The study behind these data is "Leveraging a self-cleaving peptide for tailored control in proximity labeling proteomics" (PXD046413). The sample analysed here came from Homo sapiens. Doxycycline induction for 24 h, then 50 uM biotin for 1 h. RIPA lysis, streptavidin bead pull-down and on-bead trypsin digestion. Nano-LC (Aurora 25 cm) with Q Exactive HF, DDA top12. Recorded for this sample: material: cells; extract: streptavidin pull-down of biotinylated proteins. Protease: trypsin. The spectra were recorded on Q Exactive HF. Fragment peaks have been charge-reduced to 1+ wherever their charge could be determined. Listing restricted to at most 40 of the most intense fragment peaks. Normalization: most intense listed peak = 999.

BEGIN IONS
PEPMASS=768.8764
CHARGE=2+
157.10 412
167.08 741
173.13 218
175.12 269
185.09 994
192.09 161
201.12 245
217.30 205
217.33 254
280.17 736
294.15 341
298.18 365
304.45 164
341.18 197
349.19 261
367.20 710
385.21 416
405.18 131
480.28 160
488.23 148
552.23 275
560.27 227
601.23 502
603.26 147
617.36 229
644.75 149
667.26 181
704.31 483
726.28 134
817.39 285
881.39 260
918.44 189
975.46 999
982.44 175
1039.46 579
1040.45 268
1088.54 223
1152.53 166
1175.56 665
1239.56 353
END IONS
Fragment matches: y2 +M(ox)K (294.15); y4 +EE (552.23); y5 +D (667.26); y7 +IT (881.39); y8 +T (982.44); y9 +G (1039.46); y10 +L (1152.53); y11 +S (1239.56); b2 +PS (185.09); b3 +L (298.18); b4 +S (385.21); y3-H2O (405.18); y4-CH4SO (488.23); y6-CH4SO (704.31); y7-CH4SO (817.39); y8-CH4SO (918.44); y9-CH4SO (975.46); y10-CH4SO (1088.54); b2-H2O (167.08); b3-H2O (280.17); b4-H2O (367.20); b5-H2O (480.28); a2 (157.10); internal SL-CO (173.13); internal SL (201.12)
Best match: PSLSLGTITDEEM(ox)K
How sure: 99%
Elemental formula: C64H109N15O26S
Explained intensity: 72%
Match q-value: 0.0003
Protein's organism: Homo sapiens
Measured neutral mass: 1535.738 Da
Order taken from the database: P1-S2, I8-T9, M13-K14